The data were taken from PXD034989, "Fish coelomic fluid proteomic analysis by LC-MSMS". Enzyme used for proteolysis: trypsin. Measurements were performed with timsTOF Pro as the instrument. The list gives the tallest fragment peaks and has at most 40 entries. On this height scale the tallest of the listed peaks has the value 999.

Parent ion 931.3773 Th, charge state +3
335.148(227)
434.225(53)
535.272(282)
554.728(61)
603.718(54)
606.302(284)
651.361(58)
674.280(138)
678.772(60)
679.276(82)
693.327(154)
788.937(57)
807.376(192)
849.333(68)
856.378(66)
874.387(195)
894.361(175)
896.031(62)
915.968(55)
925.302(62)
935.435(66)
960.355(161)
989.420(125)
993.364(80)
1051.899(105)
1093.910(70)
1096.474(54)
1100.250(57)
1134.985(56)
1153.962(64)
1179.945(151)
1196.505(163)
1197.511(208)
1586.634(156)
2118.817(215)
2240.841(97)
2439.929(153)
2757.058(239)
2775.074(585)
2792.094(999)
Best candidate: DKDEWTVDGC[+57.0215]TEC[+57.0215]TC[+57.0215]QNSATVC[+57.0215]R 99%
Chemical formula: C108H170N34O45S4; Calculated monoisotopic mass: 2791.0942 Da; Mass error: +5.7 ppm; Explained intensity: 69%; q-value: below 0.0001; Neutral mass: 2791.110 Da
Fragment matches:
335.148	y2
434.225	y3
535.272	y4
606.302	y5
674.280	b5
678.772	y11^2
679.276	y11^2 isotope
693.327	y6
807.376	y7
849.333	b14^2
856.378	b7-H2O
874.387	b7
935.435	y8
989.420	b8
993.364	b16^2
1093.910	b18^2
1179.945	b20^2
1196.505	y10
1197.511	y10 isotope
1586.634	y13
2118.817	y18
2240.841	b19-NH3
2439.929	b21-H2O
2792.094	p